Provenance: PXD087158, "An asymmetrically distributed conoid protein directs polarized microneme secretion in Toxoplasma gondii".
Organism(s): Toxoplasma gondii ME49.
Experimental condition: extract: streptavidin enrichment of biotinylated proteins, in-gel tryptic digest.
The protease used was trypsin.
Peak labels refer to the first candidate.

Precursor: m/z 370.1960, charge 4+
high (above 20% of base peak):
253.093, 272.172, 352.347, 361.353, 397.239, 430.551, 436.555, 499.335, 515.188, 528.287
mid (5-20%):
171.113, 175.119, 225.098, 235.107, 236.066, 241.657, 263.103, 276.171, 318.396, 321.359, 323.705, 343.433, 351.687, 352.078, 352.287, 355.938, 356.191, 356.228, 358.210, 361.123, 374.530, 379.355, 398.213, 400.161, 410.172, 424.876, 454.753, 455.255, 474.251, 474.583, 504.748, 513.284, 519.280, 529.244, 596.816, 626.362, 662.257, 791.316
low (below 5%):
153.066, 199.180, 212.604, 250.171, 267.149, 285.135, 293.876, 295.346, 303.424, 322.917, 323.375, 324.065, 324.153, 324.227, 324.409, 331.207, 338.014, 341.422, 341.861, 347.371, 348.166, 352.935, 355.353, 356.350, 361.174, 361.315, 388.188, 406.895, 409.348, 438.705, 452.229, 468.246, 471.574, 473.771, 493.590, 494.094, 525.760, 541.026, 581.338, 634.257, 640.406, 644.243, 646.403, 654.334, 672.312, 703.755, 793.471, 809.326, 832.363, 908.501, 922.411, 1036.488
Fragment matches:
175.12  y1
272.17  y2
499.34  y4
250.17  y4++
646.40  y5
323.71  y5++
793.47  y6
397.24  y6++
908.50  y7
454.75  y7++
528.29  y8++
596.82  y9++
398.21  y9+++
654.33  y10++
436.56  y10+++
474.25  y11+++
355.94  y11++++
171.11  b2
832.36  b7
241.66  y4-NH3++
519.28  y8-H2O++
225.10  internal DH-CO
235.11  internal FD-CO
253.09  internal DH
263.10  internal FD
276.17  internal FK
285.14  internal HF
400.16  internal DHF
410.17  internal FDF
515.19  internal DHFD
356.19  y11++++ iso1
474.58  y11+++ iso1
Assignment: GLDHFDFFKVPR
Confidence: secure, 99%
Runners-up: none close
Calculated monoisotopic mass: 1476.7514 Da | Matched intensity: 56% | Bond coverage: 10 of 11 | Organism: Toxoplasma gondii | Neutral mass: 1476.755 Da